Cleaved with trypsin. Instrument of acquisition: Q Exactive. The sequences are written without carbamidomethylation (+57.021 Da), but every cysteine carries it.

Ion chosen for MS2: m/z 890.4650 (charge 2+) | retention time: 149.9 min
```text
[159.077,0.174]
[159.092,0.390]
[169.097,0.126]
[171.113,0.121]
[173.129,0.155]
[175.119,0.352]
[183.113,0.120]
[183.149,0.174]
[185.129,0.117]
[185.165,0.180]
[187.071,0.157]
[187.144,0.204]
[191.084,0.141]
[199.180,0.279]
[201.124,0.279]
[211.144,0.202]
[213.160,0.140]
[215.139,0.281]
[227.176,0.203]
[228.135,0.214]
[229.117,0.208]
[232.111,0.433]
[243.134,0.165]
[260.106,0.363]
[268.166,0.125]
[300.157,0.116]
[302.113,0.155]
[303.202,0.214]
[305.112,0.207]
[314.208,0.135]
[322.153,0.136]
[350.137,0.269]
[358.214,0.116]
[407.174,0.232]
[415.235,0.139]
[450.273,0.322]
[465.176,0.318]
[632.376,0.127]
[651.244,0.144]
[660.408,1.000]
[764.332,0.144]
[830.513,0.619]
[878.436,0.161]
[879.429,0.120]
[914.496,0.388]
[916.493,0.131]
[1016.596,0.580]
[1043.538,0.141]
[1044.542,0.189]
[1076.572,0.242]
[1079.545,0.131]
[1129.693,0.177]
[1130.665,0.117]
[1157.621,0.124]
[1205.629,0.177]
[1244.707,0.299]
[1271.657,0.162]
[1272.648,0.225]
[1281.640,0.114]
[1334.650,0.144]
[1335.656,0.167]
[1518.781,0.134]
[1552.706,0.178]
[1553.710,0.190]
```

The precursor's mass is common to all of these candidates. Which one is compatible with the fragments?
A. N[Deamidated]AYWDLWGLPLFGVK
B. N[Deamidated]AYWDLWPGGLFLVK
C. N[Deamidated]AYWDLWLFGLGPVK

Best fit: A
Matched b and y ions by option: 11 for A, 8 for B and 8 for C.

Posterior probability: 0.98
Annotated peaks: 660.41 [y6+], 830.51 [y8+], 1016.60 [y9+], 159.09 [W immonium], 450.27 [y4+], 465.18 [internal YWD], 1244.71 [y11+], 350.14 [b3+], 303.20 [y3+], 1129.69 [y10+], 159.08 [a2+], 187.07 [b2+], 651.24 [b5+], 764.33 [b6+], 415.24 [internal PLFG], 268.17 [internal GLP], 358.21 [internal PLF]